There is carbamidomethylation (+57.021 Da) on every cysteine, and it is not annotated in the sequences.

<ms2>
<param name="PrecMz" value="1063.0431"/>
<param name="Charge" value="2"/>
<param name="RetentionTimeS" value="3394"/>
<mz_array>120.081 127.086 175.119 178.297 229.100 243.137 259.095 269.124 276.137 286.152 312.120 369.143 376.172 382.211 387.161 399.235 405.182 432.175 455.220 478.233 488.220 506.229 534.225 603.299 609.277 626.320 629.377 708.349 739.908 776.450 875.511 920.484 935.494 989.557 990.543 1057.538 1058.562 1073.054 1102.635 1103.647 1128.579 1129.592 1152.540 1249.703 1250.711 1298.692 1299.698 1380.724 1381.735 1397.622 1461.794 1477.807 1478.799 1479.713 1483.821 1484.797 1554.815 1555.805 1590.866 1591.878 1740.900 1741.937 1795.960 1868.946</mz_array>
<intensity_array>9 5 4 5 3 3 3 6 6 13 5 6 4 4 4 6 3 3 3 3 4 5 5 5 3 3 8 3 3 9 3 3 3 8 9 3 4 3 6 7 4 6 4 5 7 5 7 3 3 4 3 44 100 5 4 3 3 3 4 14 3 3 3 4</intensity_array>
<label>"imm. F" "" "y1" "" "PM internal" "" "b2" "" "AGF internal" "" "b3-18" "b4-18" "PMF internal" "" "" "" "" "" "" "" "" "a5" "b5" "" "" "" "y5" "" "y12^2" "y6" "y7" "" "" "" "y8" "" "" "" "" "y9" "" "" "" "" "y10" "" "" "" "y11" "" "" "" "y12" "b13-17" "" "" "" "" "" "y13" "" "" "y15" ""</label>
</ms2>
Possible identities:
1) EEAGFLPMFLN[Deamidated]VFPMLLR (0.90)
Calculated mass: 2124.0788 Da | Error: -3.4 ppm | Share of listed intensity explained: 50% | Residues the ladder does not order: G4-F5, P14-L17

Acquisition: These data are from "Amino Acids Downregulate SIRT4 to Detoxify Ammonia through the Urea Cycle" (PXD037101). Organism(s): Mus musculus. Experimental condition: material: liver; extract: carbamyl-lysine peptide immunoenrichment. The digestion used trypsin. The instrument was Orbitrap Fusion Lumos, and the fragmentation method was HCD.